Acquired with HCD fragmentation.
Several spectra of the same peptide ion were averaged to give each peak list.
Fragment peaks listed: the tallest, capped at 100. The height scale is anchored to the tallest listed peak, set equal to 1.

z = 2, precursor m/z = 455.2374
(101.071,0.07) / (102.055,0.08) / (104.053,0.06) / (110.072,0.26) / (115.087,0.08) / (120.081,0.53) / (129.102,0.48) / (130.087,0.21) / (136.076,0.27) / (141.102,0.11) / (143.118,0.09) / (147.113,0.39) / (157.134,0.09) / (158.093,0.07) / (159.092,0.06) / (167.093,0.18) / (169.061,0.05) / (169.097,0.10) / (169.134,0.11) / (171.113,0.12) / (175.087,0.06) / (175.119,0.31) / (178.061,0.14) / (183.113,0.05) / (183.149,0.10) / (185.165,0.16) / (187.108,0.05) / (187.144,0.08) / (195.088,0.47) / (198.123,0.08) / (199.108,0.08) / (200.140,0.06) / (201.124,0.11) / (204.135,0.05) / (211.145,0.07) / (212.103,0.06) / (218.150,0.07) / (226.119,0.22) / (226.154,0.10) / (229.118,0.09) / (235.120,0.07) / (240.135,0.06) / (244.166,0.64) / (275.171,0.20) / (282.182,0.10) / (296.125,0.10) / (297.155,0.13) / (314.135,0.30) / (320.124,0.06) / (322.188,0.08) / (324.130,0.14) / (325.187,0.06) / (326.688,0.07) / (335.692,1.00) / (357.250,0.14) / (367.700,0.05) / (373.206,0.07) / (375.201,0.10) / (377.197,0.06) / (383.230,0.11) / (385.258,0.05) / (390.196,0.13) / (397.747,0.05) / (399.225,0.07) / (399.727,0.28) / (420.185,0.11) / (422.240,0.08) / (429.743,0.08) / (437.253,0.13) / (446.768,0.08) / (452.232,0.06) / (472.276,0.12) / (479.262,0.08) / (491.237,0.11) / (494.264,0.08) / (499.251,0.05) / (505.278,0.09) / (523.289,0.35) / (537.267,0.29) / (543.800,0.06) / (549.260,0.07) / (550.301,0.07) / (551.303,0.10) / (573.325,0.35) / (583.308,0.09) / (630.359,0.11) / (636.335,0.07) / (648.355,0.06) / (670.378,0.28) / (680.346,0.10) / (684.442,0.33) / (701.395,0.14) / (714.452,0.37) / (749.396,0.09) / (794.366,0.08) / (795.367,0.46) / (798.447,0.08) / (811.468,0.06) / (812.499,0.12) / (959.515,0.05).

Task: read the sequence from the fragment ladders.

Taking the precursor at m/z 455.2374 with its charge of 2+, we get a neutral mass of 908.460 Da.

Take water plus a proton (19.018) as the start and read the y series from the C-terminus:
y1 147.113: +128.095 = K
y2 244.166: +97.053 = P
y3 357.250: +113.084 = L/I
y4 472.276: +115.026 = D
y5 573.325: +101.049 = T
y6 670.378: +97.053 = P
Delta (MH+ - last y): 239.09 = an unread stretch

These singly charged ions give only part of the sequence: [gap 239.09]PTDLPK. Each L may be isoleucine.

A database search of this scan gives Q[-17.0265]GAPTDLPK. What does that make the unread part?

Q[-17.0265]GA accounts for the 239.09 gap (calc. 239.091).
Total: 908.460 Da calculated, 908.460 Da from the precursor.

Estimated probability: 0.99
Assigned peaks:
147.113 y1
244.166 y2
357.250 y3
472.276 y4
573.325 y5
670.378 y6
335.692 y6^2
169.061 b2
129.102 y1-H2O
130.087 y1-NH3
226.154 y2-H2O
326.688 y6-H2O^2
320.124 b4-NH3
420.185 b5-H2O
212.103 a3
226.119 GAP internal
296.125 PTD-H2O internal
314.135 PTD internal